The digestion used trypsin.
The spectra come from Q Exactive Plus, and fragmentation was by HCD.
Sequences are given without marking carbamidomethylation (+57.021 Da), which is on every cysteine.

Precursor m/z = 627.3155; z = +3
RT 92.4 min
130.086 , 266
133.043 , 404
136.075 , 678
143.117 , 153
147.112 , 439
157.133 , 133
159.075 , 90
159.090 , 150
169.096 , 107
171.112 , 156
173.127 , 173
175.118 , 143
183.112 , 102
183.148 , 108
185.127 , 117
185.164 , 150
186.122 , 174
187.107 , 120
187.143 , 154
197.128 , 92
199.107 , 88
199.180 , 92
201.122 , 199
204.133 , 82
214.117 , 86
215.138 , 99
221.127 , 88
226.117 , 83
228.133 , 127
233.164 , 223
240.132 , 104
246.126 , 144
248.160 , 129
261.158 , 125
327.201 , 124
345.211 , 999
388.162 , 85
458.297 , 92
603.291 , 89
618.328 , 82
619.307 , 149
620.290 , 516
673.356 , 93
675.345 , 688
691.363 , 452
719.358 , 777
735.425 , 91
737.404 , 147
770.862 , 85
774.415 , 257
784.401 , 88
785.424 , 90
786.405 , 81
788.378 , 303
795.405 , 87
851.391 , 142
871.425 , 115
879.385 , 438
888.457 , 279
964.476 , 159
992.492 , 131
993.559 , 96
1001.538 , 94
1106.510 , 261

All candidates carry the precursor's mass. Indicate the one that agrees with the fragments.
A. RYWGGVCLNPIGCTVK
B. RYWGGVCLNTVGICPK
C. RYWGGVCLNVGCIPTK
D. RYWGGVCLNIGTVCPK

Final answer: C, RYWGGVCLNVGCIPTK.

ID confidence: 0.99
Assignments:
mz,ion
130.086,y1-NH3
133.043,imm(C(cam))
136.075,imm(Y)
147.112,y1
159.090,imm(W)
171.112,int(PT-CO)
186.122,int(NV-CO)
199.107,int(PT)
214.117,int(NV)
228.133,int(LN)
248.160,y2
327.201,y3-H2O
345.211,y3
388.162,int(CLN)
458.297,y4
603.291,b10++
618.328,y5
620.290,b5
675.345,y6
691.363,a6
719.358,b6
774.415,y7
851.391,a7
871.425,y8-NH3
879.385,b7
888.457,y8
1001.538,y9
1106.510,b9